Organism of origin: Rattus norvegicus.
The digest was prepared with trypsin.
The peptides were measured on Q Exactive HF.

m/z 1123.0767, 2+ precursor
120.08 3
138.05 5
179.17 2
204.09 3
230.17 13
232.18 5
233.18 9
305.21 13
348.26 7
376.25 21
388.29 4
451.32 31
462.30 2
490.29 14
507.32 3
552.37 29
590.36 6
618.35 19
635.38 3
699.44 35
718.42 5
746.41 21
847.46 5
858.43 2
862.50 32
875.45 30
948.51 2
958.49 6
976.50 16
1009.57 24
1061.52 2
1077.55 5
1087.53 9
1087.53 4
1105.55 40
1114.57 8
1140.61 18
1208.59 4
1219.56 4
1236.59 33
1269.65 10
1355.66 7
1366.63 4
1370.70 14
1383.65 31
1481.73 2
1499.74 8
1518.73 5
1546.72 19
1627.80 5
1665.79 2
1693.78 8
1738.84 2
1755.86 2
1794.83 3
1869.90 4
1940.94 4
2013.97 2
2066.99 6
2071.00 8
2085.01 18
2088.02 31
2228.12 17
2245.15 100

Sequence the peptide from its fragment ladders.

The precursor ion at m/z 1123.0767 carries charge 2+, so its neutral mass is 2244.139 Da.

y series, C-terminal residue first, counted from water plus a proton (19.018):
y1 451.32: +432.30 = K(+304.21)
y2 552.37: +101.05 = T
y3 699.44: +147.07 = F
y4 862.50: +163.06 = Y
y5 1009.57: +147.07 = F
y6 1140.61: +131.04 = M
y7 1269.65: +129.04 = E
y8 1370.70: +101.05 = T
y9 1499.74: +129.04 = E
y10 1627.80: +128.06 = Q
y11 1755.86: +128.06 = Q
y12 1869.90: +114.04 = N
MH+ - last y ion: 375.25 = A with the terminal +304.21

b series, read from the N-terminus, starting from a proton (1.007):
b1 376.25: +375.24 = A with the terminal +304.21
b2 490.29: +114.04 = N
b3 618.35: +128.06 = Q
b4 746.41: +128.06 = Q
b5 875.45: +129.04 = E
b6 976.50: +101.05 = T
b7 1105.55: +129.05 = E
b8 1236.59: +131.04 = M
b9 1383.65: +147.06 = F
b10 1546.72: +163.07 = Y
b11 1693.78: +147.06 = F
b12 1794.83: +101.05 = T
What remains between the final b ion and the whole peptide (MH+, less water)? 432.31 = K(+304.21)

The match is (tmtpro)-ANQQETEMFYFTK(tmtpro) (calculated mass 2244.138 Da).

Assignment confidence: 99%
Fragment matches: precursor 2245.15 | b7 1105.55 | y3 699.44 | b8 1236.59 | y4 862.50 | b9 1383.65 | y1 451.32 | b5 875.45 | y2 552.37 | y5 1009.57 | b4 746.41 | b1 376.25 | b3 618.35 | b10 1546.72 | y6 1140.61 | b6 976.50 | b2 490.29 | y8 1370.70 | tag ion 305.21 | y7 1269.65 | precursor-NH3++ 1114.57 | b11 1693.78 | y9 1499.74 | a9 1355.66 | a1 348.26 | a3 590.36 | b6-H2O 958.49 | a7 1077.55 | y10 1627.80 | a10 1518.73 | a4 718.42 | a5 847.46 | a8 1208.59 | b8-NH3 1219.56 | b7-H2O 1087.53 | b9-NH3 1366.63 | y12 1869.90 | b12 1794.83 | imm(F) 120.08 | a11 1665.79 | b5-NH3 858.43 | a6 948.51 | y11-NH3 1738.84 | a2 462.30 | y11 1755.86 | y9-H2O 1481.73